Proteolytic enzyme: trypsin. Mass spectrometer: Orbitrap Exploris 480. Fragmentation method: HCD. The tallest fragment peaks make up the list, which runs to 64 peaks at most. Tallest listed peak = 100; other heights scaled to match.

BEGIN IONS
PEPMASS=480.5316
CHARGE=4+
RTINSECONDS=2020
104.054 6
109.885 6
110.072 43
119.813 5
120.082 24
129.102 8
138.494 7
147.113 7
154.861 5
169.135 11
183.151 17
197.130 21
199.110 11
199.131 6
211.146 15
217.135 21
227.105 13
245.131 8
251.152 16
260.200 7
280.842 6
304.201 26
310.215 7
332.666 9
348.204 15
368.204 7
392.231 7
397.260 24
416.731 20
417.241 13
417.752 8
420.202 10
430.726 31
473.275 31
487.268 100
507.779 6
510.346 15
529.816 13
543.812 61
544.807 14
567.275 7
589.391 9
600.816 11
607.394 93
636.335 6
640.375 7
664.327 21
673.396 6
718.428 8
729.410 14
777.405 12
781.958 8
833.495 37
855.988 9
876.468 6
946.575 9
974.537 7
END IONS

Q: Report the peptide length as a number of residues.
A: Peptide length = 17 residues.

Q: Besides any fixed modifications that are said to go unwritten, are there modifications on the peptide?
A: Modifications to report: none.

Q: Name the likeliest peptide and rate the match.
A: LPFGPQHPVLPEPLHLK
ID confidence: high, 99%

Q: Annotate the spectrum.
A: 487.27 (b9^2+), 607.39 (y5), 543.81 (b10^2+), 110.07 (imm H), 833.50 (y7), 304.20 (y5^2+), 397.26 (y3), 120.08 (imm F), 664.33 (internal PFGPQH), 217.14 (internal PF-28), 197.13 (internal PV), 183.15 (a2), 251.15 (internal LH), 211.15 (b2), 510.35 (y4), 348.20 (internal PLH), 227.11 (internal PE), 417.24 (y7^2+), 777.41 (b7), 199.11 (internal PE-28), 169.14 (internal PV-28), 420.20 (internal GPQH), 946.58 (y8), 129.10 (y1-18), 245.13 (internal PF), 718.43 (y6-18), 147.11 (y1), 310.22 (internal PVL), 640.38 (y11^2+), 260.20 (y2), 199.13 (y3^2+)